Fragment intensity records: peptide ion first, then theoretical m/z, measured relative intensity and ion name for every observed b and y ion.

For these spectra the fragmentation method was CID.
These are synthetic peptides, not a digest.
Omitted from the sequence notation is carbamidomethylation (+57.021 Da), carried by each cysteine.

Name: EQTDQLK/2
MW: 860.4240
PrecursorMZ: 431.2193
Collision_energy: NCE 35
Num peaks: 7
147.113 35 y(1)
258.108 9 b(2)
260.197 48 y(2)
359.156 4 b(3)
388.255 43 y(3)
503.282 74 y(4)
604.330 100 y(5)

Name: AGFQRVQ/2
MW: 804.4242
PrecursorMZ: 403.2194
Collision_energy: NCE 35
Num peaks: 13
129.066 2 b(2)
147.076 20 y(1)
246.145 12 y(2)
276.134 20 b(3)
280.651 1 b(5)²⁺
330.185 8 b(6)²⁺
339.190 100 y(5)²⁺
367.701 25 y(6)²⁺
530.305 44 y(4)
560.294 14 b(5)
659.362 45 b(6)
677.373 9 y(5)
734.394 5 y(6)

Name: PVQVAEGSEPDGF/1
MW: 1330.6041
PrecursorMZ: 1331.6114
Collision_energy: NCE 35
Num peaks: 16
424.255 1 b(4)
435.187 10 y(4)
495.293 3 b(5)
624.335 20 b(6)
681.357 11 b(7)
708.284 2 y(7)
768.389 11 b(8)
837.326 12 y(8)
897.431 100 b(9)
908.363 12 y(9)
994.484 2 b(10)
1007.432 8 y(10)
1109.511 22 b(11)
1135.490 6 y(11)
1166.532 13 b(12)
1234.559 2 y(12)

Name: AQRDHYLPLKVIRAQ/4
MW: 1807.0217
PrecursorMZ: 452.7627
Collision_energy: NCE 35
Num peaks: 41
147.076 3 y(1)
200.103 1 b(2)
218.114 2 y(2)
236.119 2 b(4)²⁺
244.153 2 y(4)²⁺
293.687 43 y(5)²⁺
295.484 7 b(7)³⁺
304.649 22 b(5)²⁺
308.871 2 y(8)³⁺
356.204 1 b(3)
357.735 10 y(6)²⁺
374.215 36 y(3)
386.180 35 b(6)²⁺
400.920 1 y(10)³⁺
408.228 1 b(10)³⁺
414.277 3 y(7)²⁺
441.251 59 b(11)³⁺
442.722 58 b(7)²⁺
446.607 20 y(11)³⁺
462.803 45 y(8)²⁺
471.231 13 b(4)
478.945 1 b(12)³⁺
487.299 100 y(4)
491.249 39 b(8)²⁺
519.345 35 y(9)²⁺
530.979 7 b(13)³⁺
536.983 11 y(13)³⁺
547.791 77 b(9)²⁺
554.658 10 b(14)³⁺
579.669 14 y(14)³⁺
586.367 79 y(5)
600.877 39 y(10)²⁺
608.290 12 b(5)
611.838 52 b(10)²⁺
669.406 3 y(11)²⁺
714.462 10 y(6)
771.353 5 b(6)
827.546 1 y(7)
884.437 28 b(7)
924.599 1 y(8)
1094.574 3 b(9)

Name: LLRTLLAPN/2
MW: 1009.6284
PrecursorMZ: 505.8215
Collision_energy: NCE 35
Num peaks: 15
227.175 2 b(2)
230.114 58 y(2)
301.151 19 y(3)
383.277 4 b(3)
391.268 1 b(7)²⁺
392.737 1 y(7)²⁺
414.235 3 y(4)
439.795 9 b(8)²⁺
449.279 4 y(8)²⁺
484.324 13 b(4)
597.408 5 b(5)
628.366 5 y(6)
710.492 33 b(6)
781.529 100 b(7)
784.468 5 y(7)

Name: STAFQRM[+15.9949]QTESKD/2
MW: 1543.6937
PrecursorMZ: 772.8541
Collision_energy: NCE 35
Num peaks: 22
262.140 5 y(2)
349.172 25 y(3)
478.214 5 y(4)
534.251 4 b(9)²⁺
569.761 5 y(9)²⁺
579.262 9 y(5)
642.288 5 b(11)²⁺
643.296 14 y(10)²⁺
678.814 14 y(11)²⁺
691.352 9 b(6)
706.335 32 b(12)²⁺
707.321 6 y(6)
729.338 6 y(12)²⁺
838.388 17 b(7)
854.356 6 y(7)
966.446 31 b(8)
1010.457 12 y(8)
1067.494 25 b(9)
1138.516 3 y(9)
1196.536 100 b(10)
1283.568 48 b(11)
1285.584 9 y(10)

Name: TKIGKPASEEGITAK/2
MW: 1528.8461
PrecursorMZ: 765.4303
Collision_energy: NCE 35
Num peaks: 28
230.150 3 b(2)
319.198 3 y(3)
343.234 13 b(3)
400.255 6 b(4)
489.303 6 y(5)
521.282 1 b(10)²⁺
528.350 21 b(5)
565.806 2 y(11)²⁺
594.317 2 y(12)²⁺
606.335 1 b(12)²⁺
618.346 4 y(6)
650.859 19 y(13)²⁺
656.859 2 b(13)²⁺
692.378 7 b(14)²⁺
696.440 3 b(7)
714.906 3 y(14)²⁺
747.388 8 y(7)
834.420 4 y(8)
905.457 2 y(9)
912.515 3 b(9)
1002.510 100 y(10)
1041.557 5 b(10)
1130.605 4 y(11)
1187.627 18 y(12)
1211.663 6 b(12)
1300.711 7 y(13)
1312.711 2 b(13)
1383.748 3 b(14)

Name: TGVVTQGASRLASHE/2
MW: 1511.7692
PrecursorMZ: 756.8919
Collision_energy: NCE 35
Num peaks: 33
258.145 3 b(3)
285.119 11 y(2)
357.213 4 b(4)
372.151 20 y(3)
400.206 3 y(7)²⁺
443.188 13 y(4)
458.261 4 b(5)
464.236 3 y(9)²⁺
479.259 10 b(10)²⁺
528.265 5 y(10)²⁺
535.801 4 b(11)²⁺
556.273 13 y(5)
571.320 40 b(12)²⁺
578.789 21 y(11)²⁺
586.320 5 b(6)
614.836 2 b(13)²⁺
628.323 14 y(12)²⁺
643.341 12 b(7)
677.857 7 y(13)²⁺
683.365 100 b(14)²⁺
706.368 10 y(14)²⁺
712.374 25 y(6)
714.378 12 b(8)
799.406 16 y(7)
870.443 10 y(8)
927.464 45 y(9)
957.511 16 b(10)
1055.523 16 y(10)
1070.595 20 b(11)
1141.632 48 b(12)
1156.571 27 y(11)
1228.664 38 b(13)
1365.723 1 b(14)

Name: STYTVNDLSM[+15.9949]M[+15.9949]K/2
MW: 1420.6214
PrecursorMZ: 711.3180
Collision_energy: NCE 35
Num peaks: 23
294.148 6 y(2)
352.150 2 b(3)
435.688 13 y(7)²⁺
441.184 17 y(3)
453.198 10 b(4)
485.223 2 y(8)²⁺
528.216 50 y(4)
535.746 8 y(9)²⁺
552.266 8 b(5)
617.278 65 y(10)²⁺
641.300 17 y(5)
666.309 4 b(6)
667.802 2 y(11)²⁺
756.327 23 y(6)
781.336 5 b(7)
870.370 100 y(7)
894.420 7 b(8)
969.438 28 y(8)
981.452 4 b(9)
1070.486 29 y(9)
1128.488 2 b(10)
1233.549 6 y(10)
1275.523 3 b(11)

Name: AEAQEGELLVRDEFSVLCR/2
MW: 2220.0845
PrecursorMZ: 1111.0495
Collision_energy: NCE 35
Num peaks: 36
335.150 1 y(2)
448.234 5 y(3)
547.302 3 y(4)
591.290 1 y(9)²⁺
598.817 2 b(11)²⁺
634.334 5 y(5)
656.331 2 b(12)²⁺
697.366 3 y(11)²⁺
715.289 2 b(7)
720.852 2 b(13)²⁺
753.909 30 y(12)²⁺
781.403 23 y(6)
818.430 3 y(13)²⁺
828.373 3 b(8)
837.902 2 b(15)²⁺
846.941 58 y(14)²⁺
887.436 1 b(16)²⁺
910.445 54 y(7)
911.462 26 y(15)²⁺
941.457 3 b(9)
943.978 3 b(17)²⁺
975.491 4 y(16)²⁺
1011.010 100 y(17)²⁺
1023.994 3 b(18)²⁺
1025.472 17 y(8)
1040.526 5 b(10)
1075.531 5 y(18)²⁺
1181.573 1 y(9)
1196.627 5 b(11)
1280.642 1 y(10)
1311.654 52 b(12)
1440.697 15 b(13)
1587.765 4 b(14)
1674.797 2 b(15)
1773.865 3 b(16)
1886.949 4 b(17)

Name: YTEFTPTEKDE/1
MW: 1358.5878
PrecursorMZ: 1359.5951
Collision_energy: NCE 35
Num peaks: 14
391.182 2 y(3)
520.225 4 y(4)
621.273 3 y(5)
642.277 4 b(5)
718.325 100 y(6)
739.330 1 b(6)
819.373 24 y(7)
840.377 2 b(7)
966.441 19 y(8)
969.420 12 b(8)
1095.484 16 y(9)
1097.515 9 b(9)
1196.532 4 y(10)
1212.542 52 b(10)

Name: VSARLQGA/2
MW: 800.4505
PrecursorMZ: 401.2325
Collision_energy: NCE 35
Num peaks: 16
147.076 36 y(2)
187.108 39 b(2)
258.145 6 b(3)
272.664 6 y(5)²⁺
275.135 9 y(3)
328.198 30 b(6)²⁺
351.698 12 y(7)²⁺
356.709 30 b(7)²⁺
388.219 9 y(4)
414.246 9 b(4)
527.330 24 b(5)
544.320 21 y(5)
615.357 94 y(6)
655.389 100 b(6)
702.389 48 y(7)
712.410 9 b(7)

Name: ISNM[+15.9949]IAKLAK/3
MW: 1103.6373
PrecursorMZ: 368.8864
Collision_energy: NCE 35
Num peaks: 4
201.123 4 b(2)
444.255 2 b(8)²⁺
452.768 22 y(8)²⁺
496.284 100 y(9)²⁺